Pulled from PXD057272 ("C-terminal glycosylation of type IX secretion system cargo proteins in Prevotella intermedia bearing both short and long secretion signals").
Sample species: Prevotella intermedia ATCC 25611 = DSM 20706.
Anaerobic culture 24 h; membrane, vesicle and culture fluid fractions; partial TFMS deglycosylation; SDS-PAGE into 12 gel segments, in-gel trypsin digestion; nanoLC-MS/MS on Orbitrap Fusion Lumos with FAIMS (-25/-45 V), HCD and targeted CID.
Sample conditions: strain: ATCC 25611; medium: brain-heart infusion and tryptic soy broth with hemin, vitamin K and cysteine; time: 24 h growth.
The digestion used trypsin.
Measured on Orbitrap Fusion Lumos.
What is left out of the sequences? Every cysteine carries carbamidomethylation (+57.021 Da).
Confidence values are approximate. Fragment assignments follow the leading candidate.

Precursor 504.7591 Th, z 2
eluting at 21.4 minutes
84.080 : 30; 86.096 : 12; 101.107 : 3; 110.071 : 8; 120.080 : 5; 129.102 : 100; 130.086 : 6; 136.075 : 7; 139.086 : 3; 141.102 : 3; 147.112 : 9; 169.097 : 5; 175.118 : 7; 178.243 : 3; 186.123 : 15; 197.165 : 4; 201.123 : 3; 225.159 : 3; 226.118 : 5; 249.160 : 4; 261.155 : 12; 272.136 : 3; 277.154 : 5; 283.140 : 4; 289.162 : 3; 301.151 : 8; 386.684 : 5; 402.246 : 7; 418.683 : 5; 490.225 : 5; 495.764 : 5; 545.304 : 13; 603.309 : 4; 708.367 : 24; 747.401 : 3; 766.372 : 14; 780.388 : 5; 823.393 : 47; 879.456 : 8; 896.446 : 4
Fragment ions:
175.118,y1 +R
289.162,y2 +N
402.246,y3 +L
545.304,y4 +E(+14.02)
708.367,y5 +Y
823.393,y6 +D
186.123,b2 +GK
301.151,b3 +D
272.136,y2-NH3
169.097,b2-NH3
283.140,b3-H2O
84.080,imm(K-NH3)
86.096,imm(L/I)
101.107,imm(K)
136.075,imm(Y)
Possible peptides:
1. GKDYE(+14.02)LNR | 90%
Mods: methylation on E5
Explained intensity: 45%
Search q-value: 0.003
Order not shown by the fragments: G1-K2